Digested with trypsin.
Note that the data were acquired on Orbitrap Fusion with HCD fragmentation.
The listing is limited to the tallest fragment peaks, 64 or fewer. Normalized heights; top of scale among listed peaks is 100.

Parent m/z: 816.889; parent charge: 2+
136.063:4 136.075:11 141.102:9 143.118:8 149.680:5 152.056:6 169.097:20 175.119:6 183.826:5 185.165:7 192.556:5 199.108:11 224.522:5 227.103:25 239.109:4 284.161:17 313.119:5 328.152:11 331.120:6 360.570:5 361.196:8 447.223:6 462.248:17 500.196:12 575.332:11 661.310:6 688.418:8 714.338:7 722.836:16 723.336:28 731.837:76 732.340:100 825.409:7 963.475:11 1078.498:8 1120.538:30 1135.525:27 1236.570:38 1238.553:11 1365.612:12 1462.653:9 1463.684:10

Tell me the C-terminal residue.
The residue is arginine (R).

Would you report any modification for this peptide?
Yes, modified as follows: carbamidomethylation on C8.

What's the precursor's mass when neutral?
1631.763 Da = 2 × (m/z − 1.00728).

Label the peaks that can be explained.
143.12 = a2, 175.12 = y1, 199.11 = internal PE-CO, 227.10 = internal PE, 328.15 = internal PET, 361.20 = y2, 462.25 = y3, 575.33 = y4, 688.42 = y5, 722.84 = y12-H2O²⁺, 723.34 = y12-H2O²⁺ isotope, 731.84 = y12²⁺, 732.34 = y12²⁺ isotope, 963.48 = y7, 1078.50 = y8, 1135.53 = y9, 1236.57 = y10, 1365.61 = y11, 1462.65 = y12

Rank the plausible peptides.
1) GIPETGDC[Carbamidomethyl]DLITWR - 0.99

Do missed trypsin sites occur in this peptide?
There are none.